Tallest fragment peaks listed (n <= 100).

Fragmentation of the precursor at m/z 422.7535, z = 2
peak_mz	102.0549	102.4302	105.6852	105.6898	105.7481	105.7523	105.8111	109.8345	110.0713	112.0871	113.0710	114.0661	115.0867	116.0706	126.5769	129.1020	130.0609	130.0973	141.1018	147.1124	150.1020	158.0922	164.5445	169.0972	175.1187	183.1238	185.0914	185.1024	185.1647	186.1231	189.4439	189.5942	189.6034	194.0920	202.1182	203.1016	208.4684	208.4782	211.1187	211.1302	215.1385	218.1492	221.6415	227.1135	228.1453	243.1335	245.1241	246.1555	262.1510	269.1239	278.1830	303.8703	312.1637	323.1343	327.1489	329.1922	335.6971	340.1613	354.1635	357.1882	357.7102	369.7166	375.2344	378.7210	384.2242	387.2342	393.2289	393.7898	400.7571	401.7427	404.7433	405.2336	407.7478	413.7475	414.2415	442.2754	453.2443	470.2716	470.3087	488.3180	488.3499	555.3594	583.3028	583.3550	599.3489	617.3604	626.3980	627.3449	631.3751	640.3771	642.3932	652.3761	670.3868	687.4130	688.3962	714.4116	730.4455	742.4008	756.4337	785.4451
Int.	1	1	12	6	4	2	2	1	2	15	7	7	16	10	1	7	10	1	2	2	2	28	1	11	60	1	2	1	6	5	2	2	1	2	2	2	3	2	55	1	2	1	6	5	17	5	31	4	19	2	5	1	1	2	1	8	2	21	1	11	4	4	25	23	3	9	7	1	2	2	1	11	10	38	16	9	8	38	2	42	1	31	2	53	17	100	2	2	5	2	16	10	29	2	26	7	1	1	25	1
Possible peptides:
1. ARELISR	high
PTMs: none; Precursor mass error: -0.2 ppm; Protein: Apolipoprotein C-I (APOC1, P02654); Location: 48-54
Matched peaks: 102.05 is imm(E); 112.09 is imm(R-NH3); 158.09 is y1-NH3+; 175.12 is y1+; 211.12 is b2-NH3+; 215.14 is internal EL-CO; 228.15 is b2+; 243.13 is internal EL; 245.12 is y2-NH3+; 262.15 is y2+; 329.19 is a3+; 335.70 is b6++; 340.16 is b3-NH3+; 357.19 is b3+; 375.23 is y3+; 378.72 is y6-NH3++; 387.23 is y6++; 413.75 is parent-H2O++; 414.24 is parent-NH3++; 442.28 is a4+; 453.24 is b4-NH3+; 470.27 is b4+; 470.31 is y4-H2O+; 488.32 is y4+; 555.36 is a5+; 583.36 is b5+; 599.35 is y5-H2O+; 617.36 is y5+; 642.39 is a6+; 652.38 is b6-H2O+; 670.39 is b6+; 756.43 is y6-NH3+

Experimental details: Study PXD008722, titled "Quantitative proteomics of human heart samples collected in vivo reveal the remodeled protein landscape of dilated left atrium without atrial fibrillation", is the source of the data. The sample material stems from Homo sapiens. Conditions of this sample: material: right atrium biopsy; clinical group: mitral valve regurgitation; fraction: 2. The digesting enzyme was trypsin. How were the spectra acquired? On Q Exactive, using HCD.